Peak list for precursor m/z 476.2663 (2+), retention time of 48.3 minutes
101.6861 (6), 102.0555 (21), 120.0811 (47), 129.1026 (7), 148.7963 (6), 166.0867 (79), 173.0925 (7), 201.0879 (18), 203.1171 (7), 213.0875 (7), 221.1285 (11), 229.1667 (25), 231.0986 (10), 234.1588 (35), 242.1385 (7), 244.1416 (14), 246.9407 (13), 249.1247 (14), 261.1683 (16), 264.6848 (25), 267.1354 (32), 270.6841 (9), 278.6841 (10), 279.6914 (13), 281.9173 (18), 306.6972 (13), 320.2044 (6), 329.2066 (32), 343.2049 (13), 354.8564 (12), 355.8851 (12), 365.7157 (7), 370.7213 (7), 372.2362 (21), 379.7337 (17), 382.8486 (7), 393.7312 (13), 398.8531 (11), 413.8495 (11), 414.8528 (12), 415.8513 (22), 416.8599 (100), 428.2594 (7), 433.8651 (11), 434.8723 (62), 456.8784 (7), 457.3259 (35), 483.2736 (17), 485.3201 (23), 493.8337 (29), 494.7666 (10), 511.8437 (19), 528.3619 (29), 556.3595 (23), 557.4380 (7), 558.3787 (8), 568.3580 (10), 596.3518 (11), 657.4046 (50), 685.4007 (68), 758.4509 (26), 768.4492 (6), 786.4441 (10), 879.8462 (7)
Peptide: RSKIAETF - 0.98
Modifications: none | Backbone bonds with an ion: 6 of 7 | Protein: NEDD8 ultimate buster 1 (NUB1, Q9Y5A7) | Location: 113-120 | Observed mass: 950.518 Da
Ions assigned: 166.0867 (y1+), 685.4007 (b6+), 657.4046 (a6+), 120.0811 (imm F), 234.1588 (b4-H2O++), 457.3259 (a4+), 267.1354 (y2+), 528.3619 (a5+), 758.4509 (a7+), 485.3201 (b4+), 556.3595 (b5+), 372.2362 (b3+), 102.0555 (imm E), 249.1247 (y2-H2O+), 244.1416 (b2+), 393.7312 (b7++), 343.2049 (b6++), 786.4441 (b7+), 278.6841 (b5++), 768.4492 (b7-H2O+)

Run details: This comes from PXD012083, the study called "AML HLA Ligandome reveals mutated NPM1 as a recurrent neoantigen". Source species: Homo sapiens. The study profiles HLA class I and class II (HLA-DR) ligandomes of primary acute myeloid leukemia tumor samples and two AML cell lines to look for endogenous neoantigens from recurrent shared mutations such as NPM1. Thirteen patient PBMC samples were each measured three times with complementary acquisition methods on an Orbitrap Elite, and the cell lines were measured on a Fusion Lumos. Recorded for this sample: material: peripheral blood mononuclear cells; clinical group: acute myeloid leukemia; extract: HLA-bound peptides (immunoprecipitation). Prep note: protease digestion skipped. How were the ions fragmented? By HCD.